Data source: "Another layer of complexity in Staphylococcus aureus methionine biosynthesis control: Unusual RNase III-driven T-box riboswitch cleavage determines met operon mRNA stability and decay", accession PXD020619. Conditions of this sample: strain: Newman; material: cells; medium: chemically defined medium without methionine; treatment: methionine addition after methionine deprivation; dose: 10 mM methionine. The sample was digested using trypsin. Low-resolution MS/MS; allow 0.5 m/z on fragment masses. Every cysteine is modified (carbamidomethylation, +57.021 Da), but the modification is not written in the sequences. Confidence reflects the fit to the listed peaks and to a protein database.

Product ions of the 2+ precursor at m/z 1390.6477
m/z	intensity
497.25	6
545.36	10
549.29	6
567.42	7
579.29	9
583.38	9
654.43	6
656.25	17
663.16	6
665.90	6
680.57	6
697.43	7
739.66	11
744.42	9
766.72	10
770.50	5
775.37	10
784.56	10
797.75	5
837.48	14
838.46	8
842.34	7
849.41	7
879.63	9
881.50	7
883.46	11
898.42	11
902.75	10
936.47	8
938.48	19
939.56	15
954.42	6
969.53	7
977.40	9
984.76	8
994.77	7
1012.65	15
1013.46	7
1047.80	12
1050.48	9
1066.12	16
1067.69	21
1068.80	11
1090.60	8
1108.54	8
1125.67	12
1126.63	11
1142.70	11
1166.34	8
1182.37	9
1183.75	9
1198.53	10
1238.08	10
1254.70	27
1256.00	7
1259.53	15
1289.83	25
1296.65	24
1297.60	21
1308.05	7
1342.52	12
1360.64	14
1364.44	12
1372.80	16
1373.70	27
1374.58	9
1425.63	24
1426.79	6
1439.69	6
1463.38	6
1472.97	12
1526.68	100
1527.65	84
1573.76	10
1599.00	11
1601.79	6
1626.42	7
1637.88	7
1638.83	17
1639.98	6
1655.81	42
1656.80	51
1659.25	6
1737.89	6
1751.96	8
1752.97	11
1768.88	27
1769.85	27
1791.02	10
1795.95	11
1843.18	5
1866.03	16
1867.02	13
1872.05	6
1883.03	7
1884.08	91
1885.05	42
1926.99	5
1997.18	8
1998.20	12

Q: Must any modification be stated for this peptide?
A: Yes. To be listed: a heavy SILAC label on K24.

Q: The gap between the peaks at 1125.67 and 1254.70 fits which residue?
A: For a gap of 129.03, the match is glutamate (E), with residue mass 129.04.

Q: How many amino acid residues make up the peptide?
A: It contains 24 residues.

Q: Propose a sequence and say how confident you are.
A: ALGIDINSIDLETENDETYENFEK[Label:13C(6)15N(2)]
Probability: 0.99
Next best: none found

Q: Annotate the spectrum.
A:
* 545.36 = y(4)
* 837.48 = y(6)
* 938.48 = y(7)
* 1067.69 = y(8)
* 1182.37 = y(9)
* 1296.65 = y(10)
* 1425.63 = y(11)
* 1526.68 = y(12)
* 1655.81 = y(13)
* 1768.88 = y(14)
* 1884.08 = y(15)
* 583.38 = b(6)
* 697.43 = b(7)
* 784.56 = b(8)
* 1012.65 = b(10)
* 1125.67 = b(11)
* 1254.70 = b(12)
* 1599.00 = b(15)
* 1843.18 = b(17)
* 1050.48 = y(8)-NH3
* 1637.88 = y(13)-H2O
* 1638.83 = y(13)-NH3
* 1751.96 = y(14)-NH3
* 680.57 = b(7)-NH3
* 879.63 = b(9)-H2O
* 994.77 = b(10)-H2O
* 1108.54 = b(11)-NH3
* 1926.99 = b(18)-NH3
* 984.76 = a(10)
* 838.46 = y(6)+i
* 1013.46 = b(10)+i
* 1068.80 = y(8)+i
* 1297.60 = y(10)+i
* 1426.79 = y(11)+i
* 1527.65 = y(12)+i
* 1639.98 = y(13)-NH3+i
* 1656.80 = y(13)+i
* 1769.85 = y(14)+i
* 1885.05 = y(15)+i

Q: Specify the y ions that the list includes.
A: y4, y6, y7, y8, y9, y10, y11, y12, y13, y14 and y15.

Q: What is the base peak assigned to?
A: The peak at m/z 1526.68 is y(12): the last 12 residues (TENDETYENFEK), charge 1+.

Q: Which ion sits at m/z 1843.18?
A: The ion at m/z 1843.18 is b(17), corresponding to the first 17 residues (ALGIDINSIDLETENDE), charge 1+.

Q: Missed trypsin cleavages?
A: No.